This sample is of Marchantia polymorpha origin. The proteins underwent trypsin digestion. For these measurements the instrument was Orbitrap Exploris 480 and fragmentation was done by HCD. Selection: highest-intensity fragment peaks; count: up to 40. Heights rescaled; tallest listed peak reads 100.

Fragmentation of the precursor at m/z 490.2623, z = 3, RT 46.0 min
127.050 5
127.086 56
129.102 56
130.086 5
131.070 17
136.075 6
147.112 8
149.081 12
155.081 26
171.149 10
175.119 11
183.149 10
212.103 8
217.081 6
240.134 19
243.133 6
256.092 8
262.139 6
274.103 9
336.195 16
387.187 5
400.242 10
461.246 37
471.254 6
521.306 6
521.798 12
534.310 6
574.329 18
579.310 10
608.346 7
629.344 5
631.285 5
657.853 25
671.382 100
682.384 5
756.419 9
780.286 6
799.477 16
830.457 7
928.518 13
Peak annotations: [(127.086, "a2"), (155.081, "b2"), (175.119, "y1"), (212.103, "b3"), (217.081, "internal SE"), (243.133, "internal EL"), (256.092, "internal GSE-H2O"), (274.103, "internal GSE"), (336.195, "y7²⁺"), (387.187, "internal GSEL"), (400.242, "y8²⁺"), (461.246, "y5"), (471.254, "y14³⁺"), (521.306, "y10²⁺"), (574.329, "y6"), (629.344, "y12²⁺"), (657.853, "y13²⁺"), (671.382, "y7"), (799.477, "y8"), (928.518, "y9")]
Likeliest peptide: GPGSELEKPLGASAR 0.99
Calculated monoisotopic mass: 1467.7682 Da
Precursor mass error: -2.1 ppm
Intensity explained: 64%
Neutral mass: 1467.765 Da
Stretches of unproven order: S4-E5, G11-A14